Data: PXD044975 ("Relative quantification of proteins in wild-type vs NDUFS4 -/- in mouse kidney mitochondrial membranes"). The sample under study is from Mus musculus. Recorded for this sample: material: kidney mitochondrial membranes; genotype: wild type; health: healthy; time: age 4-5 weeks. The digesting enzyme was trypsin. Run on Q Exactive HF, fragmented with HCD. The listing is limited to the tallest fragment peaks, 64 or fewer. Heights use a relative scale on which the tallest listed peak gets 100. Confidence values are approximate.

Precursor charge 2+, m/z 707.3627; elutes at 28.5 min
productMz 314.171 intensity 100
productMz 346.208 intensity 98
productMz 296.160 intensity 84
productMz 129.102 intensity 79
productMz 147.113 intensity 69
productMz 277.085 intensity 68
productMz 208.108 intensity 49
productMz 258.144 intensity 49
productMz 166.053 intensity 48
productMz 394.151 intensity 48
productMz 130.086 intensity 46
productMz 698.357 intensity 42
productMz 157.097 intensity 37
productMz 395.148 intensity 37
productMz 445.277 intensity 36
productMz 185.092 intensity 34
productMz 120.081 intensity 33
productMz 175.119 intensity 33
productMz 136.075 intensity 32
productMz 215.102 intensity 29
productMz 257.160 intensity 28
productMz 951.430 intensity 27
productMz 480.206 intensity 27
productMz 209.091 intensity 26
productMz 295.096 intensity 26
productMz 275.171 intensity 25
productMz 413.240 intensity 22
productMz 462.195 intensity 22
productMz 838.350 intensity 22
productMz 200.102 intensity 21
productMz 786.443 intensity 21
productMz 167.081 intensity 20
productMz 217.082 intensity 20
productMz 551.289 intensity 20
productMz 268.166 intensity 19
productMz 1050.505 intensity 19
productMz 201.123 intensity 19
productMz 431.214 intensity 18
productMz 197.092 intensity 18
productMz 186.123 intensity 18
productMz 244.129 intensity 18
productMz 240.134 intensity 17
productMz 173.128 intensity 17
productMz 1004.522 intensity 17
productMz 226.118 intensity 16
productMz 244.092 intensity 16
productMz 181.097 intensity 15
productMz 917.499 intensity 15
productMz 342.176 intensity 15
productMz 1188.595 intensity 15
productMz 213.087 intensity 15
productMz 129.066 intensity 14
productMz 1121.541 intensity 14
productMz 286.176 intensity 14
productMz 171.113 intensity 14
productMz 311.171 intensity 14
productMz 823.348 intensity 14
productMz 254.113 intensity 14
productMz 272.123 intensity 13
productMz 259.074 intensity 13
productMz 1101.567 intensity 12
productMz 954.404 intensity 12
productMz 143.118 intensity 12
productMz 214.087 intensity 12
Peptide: QPSPSMNNLVAQK [0.99]
Mods: none
Formula: C59H100N18O20S
Calculated mass: 1412.7082 Da
Share of listed intensity explained: 44%
Protein: Hydroxyacyl-coenzyme A dehydrogenase, mitochondrial (Hadh, Q61425)
Observed mass: 1412.711 Da
Peptide ends: one end was not made by the enzyme
Order not shown by the fragments: Q1-P2, N7-L9
Peak annotations:
productMz 314.171 intensity 100 id unassigned
productMz 346.208 intensity 98 id y3
productMz 296.160 intensity 84 id unassigned
productMz 129.102 intensity 79 id y1-H2O
productMz 147.113 intensity 69 id y1
productMz 277.085 intensity 68 id unassigned
productMz 208.108 intensity 49 id b2-H2O
productMz 258.144 intensity 49 id y2-NH3
productMz 166.053 intensity 48 id unassigned
productMz 394.151 intensity 48 id unassigned
productMz 130.086 intensity 46 id y1-NH3
productMz 698.357 intensity 42 id p-H2O++
productMz 157.097 intensity 37 id unassigned
productMz 395.148 intensity 37 id unassigned
productMz 445.277 intensity 36 id y4
productMz 185.092 intensity 34 id unassigned
productMz 120.081 intensity 33 id unassigned
productMz 175.119 intensity 33 id unassigned
productMz 136.075 intensity 32 id unassigned
productMz 215.102 intensity 29 id unassigned
productMz 257.160 intensity 28 id y2-H2O
productMz 951.430 intensity 27 id b9-H2O
productMz 480.206 intensity 27 id b5-NH3
productMz 209.091 intensity 26 id b2-NH3
productMz 295.096 intensity 26 id unassigned
productMz 275.171 intensity 25 id y2
productMz 413.240 intensity 22 id unassigned
productMz 462.195 intensity 22 id unassigned
productMz 838.350 intensity 22 id b8-H2O
productMz 200.102 intensity 21 id unassigned
productMz 786.443 intensity 21 id y7
productMz 167.081 intensity 20 id unassigned
productMz 217.082 intensity 20 id unassigned
productMz 551.289 intensity 20 id y10++
productMz 268.166 intensity 19 id unassigned
productMz 1050.505 intensity 19 id b10-H2O
productMz 201.123 intensity 19 id unassigned
productMz 431.214 intensity 18 id unassigned
productMz 197.092 intensity 18 id unassigned
productMz 186.123 intensity 18 id unassigned
productMz 244.129 intensity 18 id unassigned
productMz 240.134 intensity 17 id unassigned
productMz 173.128 intensity 17 id unassigned
productMz 1004.522 intensity 17 id y9
productMz 226.118 intensity 16 id b2
productMz 244.092 intensity 16 id unassigned
productMz 181.097 intensity 15 id unassigned
productMz 917.499 intensity 15 id y8
productMz 342.176 intensity 15 id internal-NNL
productMz 1188.595 intensity 15 id y11
productMz 213.087 intensity 15 id unassigned
productMz 129.066 intensity 14 id unassigned
productMz 1121.541 intensity 14 id b11-H2O
productMz 286.176 intensity 14 id unassigned
productMz 171.113 intensity 14 id unassigned
productMz 311.171 intensity 14 id unassigned
productMz 823.348 intensity 14 id unassigned
productMz 254.113 intensity 14 id internal-SPS-H2O
productMz 272.123 intensity 13 id internal-SPS
productMz 259.074 intensity 13 id unassigned
productMz 1101.567 intensity 12 id y10
productMz 954.404 intensity 12 id unassigned
productMz 143.118 intensity 12 id unassigned
productMz 214.087 intensity 12 id unassigned